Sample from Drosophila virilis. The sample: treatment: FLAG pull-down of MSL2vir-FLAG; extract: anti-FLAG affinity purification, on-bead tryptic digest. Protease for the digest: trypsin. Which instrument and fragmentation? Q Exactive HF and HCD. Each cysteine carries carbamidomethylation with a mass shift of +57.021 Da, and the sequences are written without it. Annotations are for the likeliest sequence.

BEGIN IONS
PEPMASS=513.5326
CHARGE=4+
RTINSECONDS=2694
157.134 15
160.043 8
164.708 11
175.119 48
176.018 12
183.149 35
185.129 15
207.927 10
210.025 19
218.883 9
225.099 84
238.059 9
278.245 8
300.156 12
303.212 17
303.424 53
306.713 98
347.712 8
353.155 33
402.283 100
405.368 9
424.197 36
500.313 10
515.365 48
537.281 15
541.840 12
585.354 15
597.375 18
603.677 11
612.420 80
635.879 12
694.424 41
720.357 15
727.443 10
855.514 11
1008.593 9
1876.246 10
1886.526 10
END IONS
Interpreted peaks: {"175.119": "y1", "402.283": "y3", "515.365": "y4", "612.420": "y5", "306.713": "y5++", "225.099": "b2", "720.357": "b11++"}
Ranking:
1. HSWCIM[Oxidation]LPLERPIKVR 0.85
Mods: oxidation on M6
Explained intensity: 48%
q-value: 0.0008
Source protein: Ionotropic glutamate receptor C-terminal domain-containing protein (Dvir\GJ24104, B4M0R5)
Species: Drosophila virilis
Precursor neutral mass: 2050.101 Da
Order not shown by the fragments: H1-S2, W3-R11, K14-V15
Further peaks fit a co-eluting peptide: SHQALENTSKVQDPIVKR (4+, m/z 513.28): y2 303.212, b3 353.155, b4 424.197, b5 537.281, y6 727.443